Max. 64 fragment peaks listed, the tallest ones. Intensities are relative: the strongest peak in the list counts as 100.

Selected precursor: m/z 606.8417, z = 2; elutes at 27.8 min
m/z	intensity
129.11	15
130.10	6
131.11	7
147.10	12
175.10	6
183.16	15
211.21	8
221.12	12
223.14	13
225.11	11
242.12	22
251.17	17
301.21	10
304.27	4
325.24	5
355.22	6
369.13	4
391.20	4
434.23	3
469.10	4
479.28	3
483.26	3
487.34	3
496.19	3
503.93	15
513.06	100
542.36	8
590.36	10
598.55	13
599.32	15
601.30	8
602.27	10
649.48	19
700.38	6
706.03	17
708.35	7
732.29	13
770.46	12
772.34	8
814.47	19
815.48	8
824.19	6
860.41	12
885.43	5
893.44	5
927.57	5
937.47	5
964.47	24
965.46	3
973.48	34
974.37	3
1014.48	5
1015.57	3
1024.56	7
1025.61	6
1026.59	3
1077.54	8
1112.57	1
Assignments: y1 = 147.10; y3 = 301.21; y5 = 542.36; y7 = 700.38; y8 = 814.47; y9 = 927.57; y10 = 1024.56; y1-H2O = 129.11; y10-H2O 2+ = 503.93; b5-NH3 = 496.19; y10 2+ or b5 = 513.06; y8 isotope = 815.48
Potential peptides:
- GMPINGTLKPGK - 99%
Chemical formula: C53H93N15O15S
Monoisotopic mass: 1211.6696 Da
Mass error: -0.6 ppm
From protein: Vacuolar protein sorting 13D (Vps13d, B1ART2)
Position in protein: 3201-3212
Observed mass: 1211.669 Da

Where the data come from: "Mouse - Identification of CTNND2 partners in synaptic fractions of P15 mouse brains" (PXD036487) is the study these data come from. The sample was prepared from Mus musculus. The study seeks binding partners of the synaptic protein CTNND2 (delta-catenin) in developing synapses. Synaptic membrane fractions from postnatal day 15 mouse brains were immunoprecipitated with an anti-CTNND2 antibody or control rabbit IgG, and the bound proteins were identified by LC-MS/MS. Sample conditions: strain: Swiss; material: brain synaptic membrane fraction; time: postnatal day 15. The protein sample was treated with trypsin for digestion. The mass spectrometer used was Orbitrap Fusion, with HCD as the fragmentation method. The fragment scans are low resolution (about ±0.5 m/z).